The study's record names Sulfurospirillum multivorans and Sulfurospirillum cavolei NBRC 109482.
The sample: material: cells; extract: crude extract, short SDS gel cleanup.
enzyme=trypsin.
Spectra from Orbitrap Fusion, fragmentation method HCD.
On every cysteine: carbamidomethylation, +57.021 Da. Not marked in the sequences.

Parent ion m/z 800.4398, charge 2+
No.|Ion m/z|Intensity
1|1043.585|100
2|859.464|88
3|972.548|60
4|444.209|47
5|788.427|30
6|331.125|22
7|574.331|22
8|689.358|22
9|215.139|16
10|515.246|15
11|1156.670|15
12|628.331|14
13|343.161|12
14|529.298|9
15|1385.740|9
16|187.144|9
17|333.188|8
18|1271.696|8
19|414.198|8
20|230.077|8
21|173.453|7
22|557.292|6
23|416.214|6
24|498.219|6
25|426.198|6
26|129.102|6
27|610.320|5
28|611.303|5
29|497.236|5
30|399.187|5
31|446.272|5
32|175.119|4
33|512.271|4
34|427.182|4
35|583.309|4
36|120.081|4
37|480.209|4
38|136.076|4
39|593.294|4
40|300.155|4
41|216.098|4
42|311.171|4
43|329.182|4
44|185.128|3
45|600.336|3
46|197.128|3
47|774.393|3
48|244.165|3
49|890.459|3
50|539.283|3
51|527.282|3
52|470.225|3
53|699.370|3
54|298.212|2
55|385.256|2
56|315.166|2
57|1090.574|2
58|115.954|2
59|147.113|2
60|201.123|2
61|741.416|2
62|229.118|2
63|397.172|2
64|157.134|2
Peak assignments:
157.134 → internal-IA-CO
175.119 → y1
185.128 → internal-IA
187.144 → a2
197.128 → b2-H2O
201.123 → internal-DI-CO
215.139 → b2
216.098 → internal-TN
229.118 → internal-DI
230.077 → internal-ND
298.212 → internal-IAI
300.155 → internal-DIA
311.171 → b3-H2O
329.182 → b3
331.125 → internal-TND
333.188 → y3
343.161 → internal-NDI
414.198 → internal-NDIA
416.214 → a4
426.198 → b4-H2O
427.182 → b4-NH3
444.209 → b4
446.272 → y4
529.298 → a5
539.283 → b5-H2O
557.292 → b5
574.331 → y5
600.336 → a6
610.320 → b6-H2O
611.303 → b6-NH3
628.331 → b6
689.358 → y6
741.416 → b7
788.427 → y7
859.464 → y8
972.548 → y9
1043.585 → y10
1156.670 → y11
1271.696 → y12
1385.740 → y13
Assignment: ITNDIAIAVDQLGTR
ID confidence: 99%
Theoretical neutral mass: 1598.8628 Da
Error: +1.4 ppm
Bond coverage: 12 of 14
From protein: Ribonucleoside-diphosphate reductase (nrdA, A0AA86AKR6)
Protein positions: 275-289
Protein's organism: Sulfurospirillum multivorans
Neutral mass: 1598.865 Da
Stretches of unproven order: I1-T2, G13-T14